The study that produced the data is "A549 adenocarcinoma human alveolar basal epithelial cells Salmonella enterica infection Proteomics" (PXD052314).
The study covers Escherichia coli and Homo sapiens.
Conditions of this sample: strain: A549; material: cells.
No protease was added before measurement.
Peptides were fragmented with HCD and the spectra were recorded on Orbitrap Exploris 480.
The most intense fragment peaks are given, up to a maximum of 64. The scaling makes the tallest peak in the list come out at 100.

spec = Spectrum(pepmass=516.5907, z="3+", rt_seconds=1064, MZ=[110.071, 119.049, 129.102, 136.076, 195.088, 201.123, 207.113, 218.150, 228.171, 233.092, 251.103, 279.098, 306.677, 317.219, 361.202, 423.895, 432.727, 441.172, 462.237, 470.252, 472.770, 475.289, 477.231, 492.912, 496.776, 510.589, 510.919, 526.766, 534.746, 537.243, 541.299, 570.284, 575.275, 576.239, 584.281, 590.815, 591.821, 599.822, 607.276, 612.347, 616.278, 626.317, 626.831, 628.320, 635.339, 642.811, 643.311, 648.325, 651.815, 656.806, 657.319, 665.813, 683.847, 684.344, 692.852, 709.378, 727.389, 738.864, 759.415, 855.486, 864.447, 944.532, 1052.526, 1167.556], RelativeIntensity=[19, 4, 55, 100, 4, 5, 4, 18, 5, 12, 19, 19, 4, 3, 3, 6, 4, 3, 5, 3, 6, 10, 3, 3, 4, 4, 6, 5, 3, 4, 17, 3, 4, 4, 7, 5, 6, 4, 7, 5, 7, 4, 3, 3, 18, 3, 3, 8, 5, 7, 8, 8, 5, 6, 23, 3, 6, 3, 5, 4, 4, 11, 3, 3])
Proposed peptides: {"YDSTHGKFHGTVKA": "very strong, 99%"}
Formula: C69H102N20O21 | Precursor mass error: -1.7 ppm | Backbone bonds with an ion: 10 of 13 | Protein's organism: Homo sapiens
Explained peaks: 110.071 immonium H | 136.076 immonium Y | 195.088 int HG | 201.123 y2-17 | 218.150 y2 | 228.171 int VK | 251.103 a2 | 279.098 b2 | 306.677 y6^2 | 317.219 y3 | 423.895 y12^3 | 441.172 int DSTH | 462.237 y13^3 | 470.252 int HGKF | 472.770 y9^2 | 475.289 y5 | 510.589 parent-18^3 | 510.919 parent-17^3 | 537.243 b9^2 | 541.299 y10^2 | 591.821 y11^2 | 607.276 b11-18^2 | 612.347 y6 | 616.278 b11^2 | 626.831 y12-17^2 | 635.339 y12^2 | 656.806 b12-18^2 | 665.813 b12^2 | 683.847 y13-18^2 | 684.344 y13-17^2 | 692.852 y13^2 | 759.415 y7 | 944.532 y9